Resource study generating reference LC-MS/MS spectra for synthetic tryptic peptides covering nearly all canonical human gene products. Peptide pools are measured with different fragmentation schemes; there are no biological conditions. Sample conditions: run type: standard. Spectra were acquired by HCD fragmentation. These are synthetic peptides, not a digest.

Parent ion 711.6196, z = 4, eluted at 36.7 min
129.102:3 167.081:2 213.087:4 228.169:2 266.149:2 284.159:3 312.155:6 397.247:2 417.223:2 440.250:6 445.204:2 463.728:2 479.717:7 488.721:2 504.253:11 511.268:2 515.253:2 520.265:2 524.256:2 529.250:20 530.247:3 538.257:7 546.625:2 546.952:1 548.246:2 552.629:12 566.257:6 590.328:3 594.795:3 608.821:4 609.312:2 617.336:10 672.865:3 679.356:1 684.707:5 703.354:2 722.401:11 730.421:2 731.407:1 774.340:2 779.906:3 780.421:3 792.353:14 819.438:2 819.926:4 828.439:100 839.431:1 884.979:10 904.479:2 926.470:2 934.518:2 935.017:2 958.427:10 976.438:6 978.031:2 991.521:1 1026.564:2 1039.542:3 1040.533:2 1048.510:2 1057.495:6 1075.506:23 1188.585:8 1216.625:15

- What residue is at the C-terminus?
  R (arginine).

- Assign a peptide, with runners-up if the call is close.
  1. ELHADPEPSVIPDVKPGASSSLLSQNR, 99%

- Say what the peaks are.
  213.087 DP internal | 228.169 VK internal | 266.149 PSV-H2O internal | 284.159 PSV internal | 312.155 PDV internal | 397.247 PSVI internal | 417.223 y3 | 440.250 PDVK internal | 445.204 b8++ | 479.717 b9-H2O++ | 488.721 b9++ | 504.253 y4 | 529.250 b10-H2O++ | 538.257 b10++ | 548.246 b5-H2O | 552.629 y16+++ | 566.257 b5 | 590.328 y17+++ | 594.795 b11++ | 608.821 y12++ | 617.336 y5 | 672.865 y13++ | 679.356 y26++++ | 684.707 y20+++ | 722.401 y14++ | 730.421 y6 | 774.340 b7-H2O | 779.906 y15++ | 792.353 b7 | 819.438 y16-H2O++ | 819.926 y16-NH3++ | 828.439 y16++ | 884.979 y17++ | 904.479 y8 | 934.518 y18++ | 935.017 y18++ isotope | 958.427 b9-H2O | 976.438 b9 | 978.031 y19++ | 991.521 y9 | 1026.564 y20++ | 1048.510 b21-H2O++ | 1057.495 b10-H2O | 1075.506 b10 | 1188.585 b11 | 1216.625 y12